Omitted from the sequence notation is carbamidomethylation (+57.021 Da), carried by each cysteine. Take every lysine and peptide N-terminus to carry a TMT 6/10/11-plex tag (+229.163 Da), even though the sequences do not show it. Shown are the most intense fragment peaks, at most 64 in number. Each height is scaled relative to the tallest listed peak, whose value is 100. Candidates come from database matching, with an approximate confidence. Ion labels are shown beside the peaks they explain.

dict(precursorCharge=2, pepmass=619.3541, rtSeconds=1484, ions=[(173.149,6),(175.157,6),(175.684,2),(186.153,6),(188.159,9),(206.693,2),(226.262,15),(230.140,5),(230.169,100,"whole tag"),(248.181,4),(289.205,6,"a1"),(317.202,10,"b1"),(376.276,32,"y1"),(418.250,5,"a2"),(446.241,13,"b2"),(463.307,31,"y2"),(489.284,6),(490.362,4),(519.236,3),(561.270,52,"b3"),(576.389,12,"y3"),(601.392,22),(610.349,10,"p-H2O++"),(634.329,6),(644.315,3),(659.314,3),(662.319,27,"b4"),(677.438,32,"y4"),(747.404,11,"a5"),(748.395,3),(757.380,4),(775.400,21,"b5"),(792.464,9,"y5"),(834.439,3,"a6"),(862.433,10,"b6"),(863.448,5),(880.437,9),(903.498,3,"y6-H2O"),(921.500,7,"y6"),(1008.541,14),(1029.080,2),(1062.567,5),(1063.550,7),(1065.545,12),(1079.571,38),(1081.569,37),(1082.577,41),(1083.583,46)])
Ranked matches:
1. SEDTISK (prob. 90%)
2. SEDTLSK (prob. 5%)
Mods: only the fixed ones | Chemical formula: C47[13C]8H94N10[15N]2O19 | Theoretical neutral mass: 1236.6967 Da | Error: -2.5 ppm | Matched intensity: 54% | Precursor neutral mass: 1236.694 Da | Order taken from the database: none

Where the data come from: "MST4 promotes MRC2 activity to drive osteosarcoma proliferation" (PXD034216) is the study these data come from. Species: Homo sapiens. Experimental condition: strain: SaOS-2; material: osteosarcoma cells; tmt mix: MST4 overexpression and empty vector control, three replicates each. Enzyme: trypsin. Acquired on Orbitrap Fusion with HCD.